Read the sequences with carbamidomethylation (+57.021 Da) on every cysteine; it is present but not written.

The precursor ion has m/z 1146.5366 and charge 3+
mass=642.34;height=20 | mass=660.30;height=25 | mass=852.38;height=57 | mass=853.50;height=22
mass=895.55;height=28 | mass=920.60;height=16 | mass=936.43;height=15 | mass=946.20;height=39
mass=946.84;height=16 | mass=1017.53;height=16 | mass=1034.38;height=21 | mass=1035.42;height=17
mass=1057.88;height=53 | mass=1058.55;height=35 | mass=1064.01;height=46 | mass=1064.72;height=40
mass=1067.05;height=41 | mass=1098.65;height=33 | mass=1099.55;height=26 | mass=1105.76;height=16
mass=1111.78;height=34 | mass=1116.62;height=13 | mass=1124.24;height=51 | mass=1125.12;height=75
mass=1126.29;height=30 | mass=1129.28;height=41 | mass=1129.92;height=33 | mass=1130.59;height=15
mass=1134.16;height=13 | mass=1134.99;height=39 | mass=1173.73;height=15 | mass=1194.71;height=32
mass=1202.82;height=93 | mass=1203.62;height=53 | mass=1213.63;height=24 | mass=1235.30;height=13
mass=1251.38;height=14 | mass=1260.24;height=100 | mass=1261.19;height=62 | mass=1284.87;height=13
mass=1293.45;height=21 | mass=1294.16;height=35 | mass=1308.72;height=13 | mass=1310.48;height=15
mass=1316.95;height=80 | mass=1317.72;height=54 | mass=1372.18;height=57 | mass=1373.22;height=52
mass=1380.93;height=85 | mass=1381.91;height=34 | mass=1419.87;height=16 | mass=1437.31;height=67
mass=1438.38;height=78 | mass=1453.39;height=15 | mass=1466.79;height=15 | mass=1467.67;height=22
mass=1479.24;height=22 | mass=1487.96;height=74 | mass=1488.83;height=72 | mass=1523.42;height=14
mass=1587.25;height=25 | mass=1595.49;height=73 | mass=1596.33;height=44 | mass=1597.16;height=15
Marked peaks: y_8 = 852.38, y_10 +FV = 1098.65, y_11 +D = 1213.63, y_14 +PGV = 1466.79, y_17++ +GHE = 895.55, y_18++ +T = 946.20, y_20++ +NQ = 1067.05, y_23++ +GVD = 1202.82, y_24++ +D = 1260.24, y_25++ +I = 1316.95, y_26++ +Q = 1380.93, y_27++ +L = 1437.31, y_28++ +T = 1487.96, y_29++ +A = 1523.42, y_31++ +SG = 1595.49, b_10 = 1034.38, b_14 = 1419.87, b_25++ = 1293.45, b_7-H2O = 660.30, b_10-NH3 = 1017.53, b_24-H2O++ = 1235.30, b_25-H2O++ = 1284.87, b_10 isotope = 1035.42, y_10 isotope = 1099.55
Candidates, best first:
1. TFSGATLQIDGVDNQTGHEPGVDFVGSGTNFNR - very strong, 99%
Modifications: none; Elemental formula: C147H221N43O53; Precursor mass error: -1.2 ppm; Backbone bonds with an ion: 16 of 32; Organism: Magallana gigas; Neutral mass: 3436.588 Da; Order not shown by the fragments: T1-F2, S3-G4, G11-D13, G17-E19, P20-V22, F24-V25, G26-R33

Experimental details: The sample comes from Magallana gigas. The proteins underwent trypsin digestion. Fragment masses are of low resolution, good to about 0.5 m/z.